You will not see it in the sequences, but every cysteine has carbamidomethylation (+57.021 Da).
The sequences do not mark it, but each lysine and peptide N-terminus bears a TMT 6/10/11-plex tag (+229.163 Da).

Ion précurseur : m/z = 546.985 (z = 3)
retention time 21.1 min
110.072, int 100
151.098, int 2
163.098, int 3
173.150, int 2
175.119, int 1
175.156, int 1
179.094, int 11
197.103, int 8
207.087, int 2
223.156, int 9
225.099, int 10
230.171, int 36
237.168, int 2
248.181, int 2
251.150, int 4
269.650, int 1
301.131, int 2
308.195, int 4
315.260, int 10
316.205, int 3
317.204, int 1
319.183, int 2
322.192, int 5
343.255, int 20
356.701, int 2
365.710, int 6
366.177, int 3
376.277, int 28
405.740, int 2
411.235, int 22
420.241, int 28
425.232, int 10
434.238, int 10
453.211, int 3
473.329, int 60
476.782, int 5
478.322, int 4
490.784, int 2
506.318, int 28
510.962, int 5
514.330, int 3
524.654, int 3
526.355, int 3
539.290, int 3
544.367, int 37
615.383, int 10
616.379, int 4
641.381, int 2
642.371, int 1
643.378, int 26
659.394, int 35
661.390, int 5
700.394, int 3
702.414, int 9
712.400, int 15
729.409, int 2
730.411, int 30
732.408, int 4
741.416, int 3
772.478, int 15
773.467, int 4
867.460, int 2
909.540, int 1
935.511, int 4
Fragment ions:
110.072  Imm-H
473.329  y(2)
544.367  y(3)
230.171  tag ion
659.394  y(4)
730.411  b(4)
506.318  b(2)
376.277  y(1)
643.378  b(3)
343.255  b(1)
712.400  b(4)-H2O
772.478  y(5)
315.260  a(1)
225.099  internal-HS
425.232  b(5)-H2O^2
434.238  b(5)^2
615.383  a(3)
223.156  internal-HI-CO
702.414  a(4)
197.103  internal-HS-CO
365.710  b(4)^2
322.192  b(3)^2
251.150  internal-HI
478.322  a(2)
366.177  internal-HID
539.290  b(7)-H2O^2
526.355  y(3)-H2O
453.211  internal-SHID
301.131  internal-YH
641.381  y(4)-H2O
207.087  internal-HS-H2O
490.784  b(6)^2
237.168  y(2)^2
356.701  b(4)-H2O^2
642.371  y(4)-NH3
909.540  y(6)
Peptide: IYHSHIDAPK
How sure: very strong, 99%
Next best: none
Elemental formula: C70[13C]8H121N17[15N]2O19; Monoisotopic mass: 1637.9295 Da; Backbone bonds with an ion: 9 of 9; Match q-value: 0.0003; Neutral mass: 1637.933 Da

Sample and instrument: The sample was taken from Homo sapiens. Experimental condition: run type: fraction series; material: synovial tissue; mixed groups: rheumatoid arthritis pools and osteoarthritis pools; extract: high pH reversed-phase peptide fraction. Enzymatic digestion was performed using trypsin. Run on Q Exactive, fragmented with HCD.